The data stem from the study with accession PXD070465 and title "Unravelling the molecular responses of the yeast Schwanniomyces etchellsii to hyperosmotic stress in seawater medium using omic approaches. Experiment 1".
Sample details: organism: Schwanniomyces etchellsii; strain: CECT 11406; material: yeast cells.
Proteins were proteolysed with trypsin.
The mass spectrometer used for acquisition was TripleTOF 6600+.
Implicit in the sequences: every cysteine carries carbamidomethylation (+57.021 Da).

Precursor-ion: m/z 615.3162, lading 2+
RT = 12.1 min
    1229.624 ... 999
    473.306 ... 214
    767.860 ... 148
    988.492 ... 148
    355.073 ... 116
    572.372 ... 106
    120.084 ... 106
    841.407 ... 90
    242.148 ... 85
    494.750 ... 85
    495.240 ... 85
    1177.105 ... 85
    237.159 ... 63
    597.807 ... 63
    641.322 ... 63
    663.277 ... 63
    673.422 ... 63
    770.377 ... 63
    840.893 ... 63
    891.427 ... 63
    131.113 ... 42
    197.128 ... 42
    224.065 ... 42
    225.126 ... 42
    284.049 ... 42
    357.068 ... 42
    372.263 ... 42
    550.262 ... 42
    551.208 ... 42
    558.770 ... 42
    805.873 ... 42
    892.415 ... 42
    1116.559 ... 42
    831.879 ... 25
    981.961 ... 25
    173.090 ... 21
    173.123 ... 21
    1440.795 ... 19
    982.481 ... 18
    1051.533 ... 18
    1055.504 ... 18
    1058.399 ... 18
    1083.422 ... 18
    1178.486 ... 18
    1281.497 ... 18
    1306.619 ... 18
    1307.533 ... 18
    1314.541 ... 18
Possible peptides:
1) LQFAEHEVTR	secure, 99%
Modifications: none
Chemical formula: C54H84N16O17
Monoisotopic mass: 1228.6200 Da
Mass error: -1.8 ppm
Measured neutral mass: 1228.618 Da
Order taken from the database: H6-T9
Matched peaks: y5 641.32; y6 770.38; y7 841.41; y8 988.49; y8^2 494.75; y9 1116.56; y9^2 558.77; b2 242.15; b9 1055.50; y9-17^2 550.26; b2-17 225.13; parent 1229.62